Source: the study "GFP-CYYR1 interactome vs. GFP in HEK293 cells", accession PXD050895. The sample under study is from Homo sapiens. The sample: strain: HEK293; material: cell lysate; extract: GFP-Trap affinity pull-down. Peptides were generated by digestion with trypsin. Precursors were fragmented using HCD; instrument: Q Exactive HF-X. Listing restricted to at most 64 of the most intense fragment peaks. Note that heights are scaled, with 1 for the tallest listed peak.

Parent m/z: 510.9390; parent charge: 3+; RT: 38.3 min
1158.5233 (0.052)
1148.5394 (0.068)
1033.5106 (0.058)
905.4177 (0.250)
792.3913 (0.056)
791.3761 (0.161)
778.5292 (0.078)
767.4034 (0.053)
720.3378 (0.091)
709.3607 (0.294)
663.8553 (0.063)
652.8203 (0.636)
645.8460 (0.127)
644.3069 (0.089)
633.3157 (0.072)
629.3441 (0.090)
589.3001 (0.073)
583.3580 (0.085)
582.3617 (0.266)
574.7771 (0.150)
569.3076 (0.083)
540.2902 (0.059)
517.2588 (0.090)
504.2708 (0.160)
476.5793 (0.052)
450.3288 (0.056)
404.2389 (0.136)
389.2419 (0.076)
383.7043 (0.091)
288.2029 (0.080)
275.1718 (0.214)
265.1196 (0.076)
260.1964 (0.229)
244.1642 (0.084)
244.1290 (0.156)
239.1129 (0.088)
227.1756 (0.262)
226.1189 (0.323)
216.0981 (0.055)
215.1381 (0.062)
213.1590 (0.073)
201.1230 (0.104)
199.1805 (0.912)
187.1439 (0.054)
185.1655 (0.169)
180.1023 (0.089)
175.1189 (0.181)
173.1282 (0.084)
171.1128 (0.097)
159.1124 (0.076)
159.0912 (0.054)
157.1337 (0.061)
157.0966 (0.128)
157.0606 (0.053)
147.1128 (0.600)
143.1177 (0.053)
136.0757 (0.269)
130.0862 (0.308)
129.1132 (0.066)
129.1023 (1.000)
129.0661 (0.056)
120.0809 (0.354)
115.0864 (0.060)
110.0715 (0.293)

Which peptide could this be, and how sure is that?
ILGVDKNASEDEIK (0.99)

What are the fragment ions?
129.1023: y1-H2O
199.1805: a2
652.8203: y12++
147.1128: y1
130.0862: y1-NH3
709.3607: y13++
227.1756: b2
905.4177: y8
260.1964: y2
791.3761: y7
504.2708: y4
244.1290: int DK
574.7771: y10++
157.0966: int GV
171.1128: int LG
720.3378: y6
517.2588: y9++
644.3069: y12-NH3++
389.2419: y3
633.3157: y5
1148.5394: y10
1033.5106: y9
143.1177: int LG-CO

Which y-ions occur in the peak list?
y1, y2, y3, y4, y5, y6, y7, y8, y9, y10, y12 and y13.

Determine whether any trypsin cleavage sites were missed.
Count: 1. Location: after K6.